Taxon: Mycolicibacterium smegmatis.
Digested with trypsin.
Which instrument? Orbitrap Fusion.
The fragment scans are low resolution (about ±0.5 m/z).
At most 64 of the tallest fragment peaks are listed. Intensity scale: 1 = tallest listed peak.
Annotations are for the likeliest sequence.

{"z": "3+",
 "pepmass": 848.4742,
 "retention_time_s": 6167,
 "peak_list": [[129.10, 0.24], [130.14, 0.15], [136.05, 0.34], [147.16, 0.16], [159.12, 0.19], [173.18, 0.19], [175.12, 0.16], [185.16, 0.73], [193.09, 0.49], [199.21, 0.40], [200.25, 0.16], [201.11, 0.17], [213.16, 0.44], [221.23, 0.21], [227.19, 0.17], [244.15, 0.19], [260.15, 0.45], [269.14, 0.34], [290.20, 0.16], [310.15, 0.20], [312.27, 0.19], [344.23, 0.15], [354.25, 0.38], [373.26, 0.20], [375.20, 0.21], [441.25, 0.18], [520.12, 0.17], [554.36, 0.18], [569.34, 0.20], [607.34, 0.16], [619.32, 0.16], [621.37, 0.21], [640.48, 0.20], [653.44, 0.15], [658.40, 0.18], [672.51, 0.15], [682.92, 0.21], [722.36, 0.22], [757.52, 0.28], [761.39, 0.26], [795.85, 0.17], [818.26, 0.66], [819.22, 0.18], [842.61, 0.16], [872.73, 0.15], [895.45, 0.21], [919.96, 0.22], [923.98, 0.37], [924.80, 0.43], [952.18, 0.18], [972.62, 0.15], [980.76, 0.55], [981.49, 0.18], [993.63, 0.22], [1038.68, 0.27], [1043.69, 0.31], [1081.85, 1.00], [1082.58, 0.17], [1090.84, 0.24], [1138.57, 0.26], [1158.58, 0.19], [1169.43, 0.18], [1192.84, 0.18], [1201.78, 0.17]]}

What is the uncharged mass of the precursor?
2542.401 Da. Working: subtract the proton mass 1.00728 from the m/z, then multiply by 3.

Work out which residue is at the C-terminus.
That is lysine (K).

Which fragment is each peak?
- 147.16: y1 +K
- 260.15: y2 +L
- 373.26: y3 +L
- 569.34: y5 +PV
- 640.48: y6 +A
- 761.39: y14++
- 818.26: y15++ +L
- 923.98: y17++ +PD
- 980.76: y18++ +L
- 1081.85: y20++ +SD
- 269.14: b3 +GPN
- 129.10: y1-H2O
- 1138.57: y21++ or y11-NH3
- 842.61: parent-H2O+++

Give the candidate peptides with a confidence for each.
GPNISDLPDLRPLGDTIEAPVLLK
Confidence: secure, 99%
Also possible: -

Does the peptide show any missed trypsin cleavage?
No site was missed.